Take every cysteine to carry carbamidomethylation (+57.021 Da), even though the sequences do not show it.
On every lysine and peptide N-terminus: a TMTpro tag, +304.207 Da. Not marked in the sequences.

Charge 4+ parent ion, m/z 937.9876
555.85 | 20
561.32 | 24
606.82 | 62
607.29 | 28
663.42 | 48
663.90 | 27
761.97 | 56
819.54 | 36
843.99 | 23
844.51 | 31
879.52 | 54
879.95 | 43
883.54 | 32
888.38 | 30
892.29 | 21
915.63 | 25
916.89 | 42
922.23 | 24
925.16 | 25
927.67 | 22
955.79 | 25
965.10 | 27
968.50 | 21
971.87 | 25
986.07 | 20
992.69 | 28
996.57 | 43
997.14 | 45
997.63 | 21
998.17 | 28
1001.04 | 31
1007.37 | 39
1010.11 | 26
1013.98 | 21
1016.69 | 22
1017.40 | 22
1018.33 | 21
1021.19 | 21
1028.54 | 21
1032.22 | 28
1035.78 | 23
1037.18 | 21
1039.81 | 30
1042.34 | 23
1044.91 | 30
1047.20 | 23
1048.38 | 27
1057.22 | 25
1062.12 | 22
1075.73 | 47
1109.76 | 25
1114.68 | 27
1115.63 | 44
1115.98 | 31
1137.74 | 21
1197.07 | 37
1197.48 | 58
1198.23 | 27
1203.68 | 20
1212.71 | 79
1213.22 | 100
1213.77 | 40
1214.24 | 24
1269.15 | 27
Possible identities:
- TPGAVNACHISCNALLQDNIADAVTCAKR | confident, 99%
Mods: only the fixed ones | Formula: C144[13C]14H264N44[15N]4O50S3 | Matched intensity: 33% | Bonds covered: 12 of 28 | Source protein: Lysozyme C (LYZ, P30201) | Organism: Macaca mulatta
Fragment annotation: b9²⁺ = 606.82, b10²⁺ = 663.42, y12²⁺ = 819.54, b13²⁺ = 843.99, b6 = 844.51, b14²⁺ = 879.52, y13²⁺ = 883.54, b7 = 915.63, b16²⁺ = 992.69, y15²⁺ = 996.57, y24³⁺ = 1007.37, y16²⁺ = 1032.22, b8 = 1075.73, y7 = 1109.76, y28³⁺ = 1115.63, b9 or y19²⁺ = 1212.71, y20²⁺ = 1269.15

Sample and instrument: Sampled organism(s): Macaca mulatta. Recorded for this sample: run type: fraction series; material: seminal fluid; mixed conditions: pre-THC, moderate THC, heavy THC and post-discontinuation samples plus pooled reference. Peptides were generated by digestion with trypsin. Acquired on Orbitrap Fusion. Fragment tolerance: 0.5 m/z.